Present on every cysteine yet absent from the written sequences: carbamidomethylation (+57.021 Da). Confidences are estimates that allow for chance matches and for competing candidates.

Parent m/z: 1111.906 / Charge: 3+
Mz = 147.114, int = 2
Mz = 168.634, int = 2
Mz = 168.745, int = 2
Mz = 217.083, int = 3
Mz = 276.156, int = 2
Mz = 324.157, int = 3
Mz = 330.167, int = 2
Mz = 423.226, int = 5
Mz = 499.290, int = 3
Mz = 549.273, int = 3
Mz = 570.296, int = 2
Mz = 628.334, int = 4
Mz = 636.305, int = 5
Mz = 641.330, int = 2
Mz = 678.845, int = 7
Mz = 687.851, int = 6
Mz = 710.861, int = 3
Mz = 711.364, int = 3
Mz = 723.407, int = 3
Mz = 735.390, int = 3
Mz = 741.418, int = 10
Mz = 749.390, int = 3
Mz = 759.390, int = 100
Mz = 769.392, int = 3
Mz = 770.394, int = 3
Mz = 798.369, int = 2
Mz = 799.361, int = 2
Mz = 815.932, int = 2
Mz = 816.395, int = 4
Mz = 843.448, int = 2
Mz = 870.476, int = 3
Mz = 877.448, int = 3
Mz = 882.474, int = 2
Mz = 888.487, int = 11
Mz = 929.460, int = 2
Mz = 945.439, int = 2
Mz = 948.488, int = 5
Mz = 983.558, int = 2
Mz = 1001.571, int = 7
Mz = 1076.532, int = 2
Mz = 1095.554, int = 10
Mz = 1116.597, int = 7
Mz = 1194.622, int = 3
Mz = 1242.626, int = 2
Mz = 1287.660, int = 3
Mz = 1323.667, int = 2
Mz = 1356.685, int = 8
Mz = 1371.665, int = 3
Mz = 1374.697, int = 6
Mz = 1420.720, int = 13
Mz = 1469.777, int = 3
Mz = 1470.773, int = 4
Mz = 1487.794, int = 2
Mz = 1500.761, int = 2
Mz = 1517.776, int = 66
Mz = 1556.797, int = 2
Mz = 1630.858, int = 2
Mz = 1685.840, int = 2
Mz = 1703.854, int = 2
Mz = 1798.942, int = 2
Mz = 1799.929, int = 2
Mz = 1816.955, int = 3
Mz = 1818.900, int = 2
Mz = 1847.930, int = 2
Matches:
1) LGSLQELFLDGNSISELPPEVFAQLSCLEK (prob. 0.99)
Molecular formula: C149H237N35O49S
Explained intensity: 85%
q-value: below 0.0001
Measured neutral mass: 3332.696 Da
Order not shown by the fragments: L1-Q5, G11-N12, I14-E16, C27-L28
Peak annotations: 147.114 (y1); 276.156 (y2); 549.273 (y4); 636.305 (y5); 749.390 (y6); 877.448 (y7); 948.488 (y8); 1095.554 (y9); 1194.622 (y10); 1323.667 (y11); 1420.720 (y12); 710.861 (y12++); 1517.776 (y13); 759.390 (y13++); 1630.858 (y14); 815.932 (y14++); 499.290 (b5); 628.334 (b6); 741.418 (b7); 888.487 (b8); 1001.571 (b9); 1116.597 (b10); 1287.660 (b12); 1374.697 (b13); 1703.854 (b16); 1816.955 (b17); 723.407 (b7-H2O); 870.476 (b8-H2O); 983.558 (b9-H2O); 1356.685 (b13-H2O); 1469.777 (b14-H2O); 1556.797 (b15-H2O); 1685.840 (b16-H2O); 1798.942 (b17-H2O); 1799.929 (b17-NH3); 217.083 (SE internal); 324.157 (PPE internal); 330.167 (ISE internal); 423.226 (PPEV internal); 570.296 (PPEVF internal); 641.330 (PPEVFA internal); 711.364 (y12++ isotope); 1470.773 (b14-H2O isotope)

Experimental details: For digestion, trypsin was used. Run on Orbitrap Fusion Lumos, fragmented with HCD.